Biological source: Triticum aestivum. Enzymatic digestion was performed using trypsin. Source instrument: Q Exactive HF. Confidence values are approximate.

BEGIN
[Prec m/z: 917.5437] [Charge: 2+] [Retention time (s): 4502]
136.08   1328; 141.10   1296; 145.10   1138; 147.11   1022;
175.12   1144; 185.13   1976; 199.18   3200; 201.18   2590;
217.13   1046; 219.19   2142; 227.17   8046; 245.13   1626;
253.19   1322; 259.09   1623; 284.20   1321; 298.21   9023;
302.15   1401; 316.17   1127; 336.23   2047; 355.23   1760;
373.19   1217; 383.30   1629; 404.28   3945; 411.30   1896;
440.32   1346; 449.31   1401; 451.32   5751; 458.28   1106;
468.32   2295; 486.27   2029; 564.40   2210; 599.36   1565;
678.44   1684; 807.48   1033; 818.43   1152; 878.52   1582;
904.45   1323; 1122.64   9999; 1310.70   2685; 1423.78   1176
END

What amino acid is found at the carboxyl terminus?
Residue: lysine (K).

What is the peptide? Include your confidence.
{"LLALLGMPFAENIK(+304.21)": "99%"}

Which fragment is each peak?
| m/z | ion |
|---|---|
| 451.32 | y1 |
| 564.40 | y2 |
| 678.44 | y3 |
| 807.48 | y4 |
| 878.52 | y5 |
| 1122.64 | y7 |
| 1310.70 | y9 |
| 1423.78 | y10 |
| 227.17 | b2 |
| 298.21 | b3 |
| 411.30 | b4 |
| 199.18 | a2 |
| 383.30 | a4 |
| 185.13 | int. LA |
| 217.13 | int. PF-CO |
| 245.13 | int. PF |
| 284.20 | int. LLG |
| 302.15 | int. LGM |
| 316.17 | int. PFA |
| 355.23 | int. ALLG |

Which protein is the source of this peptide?
Large ribosomal subunit protein uL5c (CFC21_059389, A0A9R1GQM5), residues 241 to 254 (shared; other genes: 2).

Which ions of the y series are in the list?
y1, y2, y3, y4, y5, y7, y9 and y10.

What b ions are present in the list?
b2, b3 and b4.

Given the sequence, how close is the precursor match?
The deviation from the calculated m/z of 917.5443 is -0.7 ppm.